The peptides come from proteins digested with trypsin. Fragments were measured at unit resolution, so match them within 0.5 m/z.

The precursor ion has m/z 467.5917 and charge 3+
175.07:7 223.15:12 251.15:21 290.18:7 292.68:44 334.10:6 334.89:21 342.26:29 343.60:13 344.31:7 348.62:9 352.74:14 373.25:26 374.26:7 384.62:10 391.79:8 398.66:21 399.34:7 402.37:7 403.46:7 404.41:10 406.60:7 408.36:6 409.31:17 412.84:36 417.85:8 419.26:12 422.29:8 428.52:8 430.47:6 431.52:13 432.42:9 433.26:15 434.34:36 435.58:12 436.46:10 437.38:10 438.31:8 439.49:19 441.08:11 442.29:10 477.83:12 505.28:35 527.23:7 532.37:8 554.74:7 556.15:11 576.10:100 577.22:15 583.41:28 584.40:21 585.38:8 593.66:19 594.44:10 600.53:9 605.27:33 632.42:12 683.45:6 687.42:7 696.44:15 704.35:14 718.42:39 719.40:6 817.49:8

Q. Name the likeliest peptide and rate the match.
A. HIPVHVISVEDR
Match confidence: confident
Could also be: n/a

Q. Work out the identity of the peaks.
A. {"175.07": "y1", "223.15": "a2", "251.15": "b2", "290.18": "y2", "292.68": "b5++", "342.26": "b6++", "398.66": "b7++", "409.31": "y7++", "419.26": "y3", "477.83": "y8++", "527.23": "y9++", "576.10": "y10++", "605.27": "y5", "632.42": "y11++", "683.45": "b6", "718.42": "y6", "719.40": "y6 M+1", "817.49": "y7"}

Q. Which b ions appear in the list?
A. b2, b5, b6 and b7.

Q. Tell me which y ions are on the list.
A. y1, y2, y3, y5, y6, y7, y8, y9, y10 and y11.

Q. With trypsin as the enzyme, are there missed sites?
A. Zero.